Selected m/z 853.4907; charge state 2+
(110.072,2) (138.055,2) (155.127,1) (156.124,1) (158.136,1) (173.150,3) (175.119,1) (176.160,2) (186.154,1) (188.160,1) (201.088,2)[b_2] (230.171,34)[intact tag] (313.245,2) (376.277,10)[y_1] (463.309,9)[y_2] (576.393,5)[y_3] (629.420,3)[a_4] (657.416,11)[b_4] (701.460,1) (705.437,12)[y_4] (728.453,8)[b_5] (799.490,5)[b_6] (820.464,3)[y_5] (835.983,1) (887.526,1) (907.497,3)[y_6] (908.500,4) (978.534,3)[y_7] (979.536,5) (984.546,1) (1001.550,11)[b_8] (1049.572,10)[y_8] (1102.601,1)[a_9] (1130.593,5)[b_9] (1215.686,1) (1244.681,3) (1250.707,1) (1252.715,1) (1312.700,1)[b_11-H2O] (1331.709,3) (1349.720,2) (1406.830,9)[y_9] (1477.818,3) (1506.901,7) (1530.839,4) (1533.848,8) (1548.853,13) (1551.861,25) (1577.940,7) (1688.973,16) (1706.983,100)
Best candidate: EAVK[TMT6plex]AASDELSK[TMT6plex] - confident, 99%
Mods: a TMT 6/10/11-plex tag on K4 and a TMT 6/10/11-plex tag on K12
Precursor mass error: +0.3 ppm
Backbone bonds with an ion: 10 of 11
Protein's organism: Homo sapiens
Measured neutral mass: 1704.967 Da

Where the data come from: The material is from Homo sapiens. Experimental condition: strain: iPSC line with NKX2-1 GFP and SFTPC tdTomato reporters; material: iPSC-derived alveolar epithelial type 2 cells; genotype: doxycycline-inducible KRAS G12D in AAVS1; extract: whole proteome; tmt mix: doxycycline vs vehicle. The sample was digested using trypsin. For these measurements the instrument was Q Exactive HF-X. Peaks come from MaxQuant's processed lists, in which most multiply charged fragments are given as 1+.